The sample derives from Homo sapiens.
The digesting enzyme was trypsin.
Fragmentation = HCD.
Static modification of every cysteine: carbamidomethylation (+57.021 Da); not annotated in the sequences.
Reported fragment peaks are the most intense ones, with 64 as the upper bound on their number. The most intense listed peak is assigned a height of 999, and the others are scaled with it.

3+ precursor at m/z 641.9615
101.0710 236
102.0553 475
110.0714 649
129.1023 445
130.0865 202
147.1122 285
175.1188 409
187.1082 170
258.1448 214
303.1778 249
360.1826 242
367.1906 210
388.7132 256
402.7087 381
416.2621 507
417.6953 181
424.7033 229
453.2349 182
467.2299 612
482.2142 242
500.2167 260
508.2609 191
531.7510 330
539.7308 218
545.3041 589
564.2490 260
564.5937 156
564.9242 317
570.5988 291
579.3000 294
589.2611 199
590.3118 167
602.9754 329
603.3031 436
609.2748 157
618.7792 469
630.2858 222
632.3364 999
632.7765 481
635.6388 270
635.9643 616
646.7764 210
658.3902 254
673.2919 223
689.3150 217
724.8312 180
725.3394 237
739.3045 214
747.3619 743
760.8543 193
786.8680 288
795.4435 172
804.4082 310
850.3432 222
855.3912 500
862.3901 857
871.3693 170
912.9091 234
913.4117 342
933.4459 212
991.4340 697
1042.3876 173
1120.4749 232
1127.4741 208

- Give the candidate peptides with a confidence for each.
  VDHRAPGAEEDDSELQR (confidence 0.90)

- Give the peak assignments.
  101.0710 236 imm. Q
102.0553 475 imm. E
110.0714 649 imm. H
129.1023 445 unassigned
130.0865 202 unassigned
147.1122 285 unassigned
175.1188 409 y_1
187.1082 170 a_2
258.1448 214 unassigned
303.1778 249 y_2
360.1826 242 unassigned
367.1906 210 b_7^2+
388.7132 256 unassigned
402.7087 381 b_8^2+
416.2621 507 y_3
417.6953 181 unassigned
424.7033 229 unassigned
453.2349 182 unassigned
467.2299 612 b_9^2+
482.2142 242 unassigned
500.2167 260 unassigned
508.2609 191 b_4
531.7510 330 b_10^2+
539.7308 218 unassigned
545.3041 589 y_4
564.2490 260 unassigned
564.5937 156 unassigned
564.9242 317 unassigned
570.5988 291 y_15^3+
579.3000 294 b_5
589.2611 199 b_11^2+
590.3118 167 unassigned
602.9754 329 unassigned
603.3031 436 unassigned
609.2748 157 unassigned
618.7792 469 unassigned
630.2858 222 unassigned
632.3364 999 y_5
632.7765 481 unassigned
635.6388 270 unassigned
635.9643 616 precursor-H2O^3+
646.7764 210 b_12^2+
658.3902 254 unassigned
673.2919 223 y_12^2+
689.3150 217 unassigned
724.8312 180 unassigned
725.3394 237 unassigned
739.3045 214 unassigned
747.3619 743 y_6
760.8543 193 unassigned
786.8680 288 y_14^2+
795.4435 172 unassigned
804.4082 310 b_8
850.3432 222 unassigned
855.3912 500 y_15^2+
862.3901 857 y_7
871.3693 170 unassigned
912.9091 234 y_16^2+
913.4117 342 y_16^2+ isotope
933.4459 212 b_9
991.4340 697 y_8
1042.3876 173 unassigned
1120.4749 232 y_9
1127.4741 208 unassigned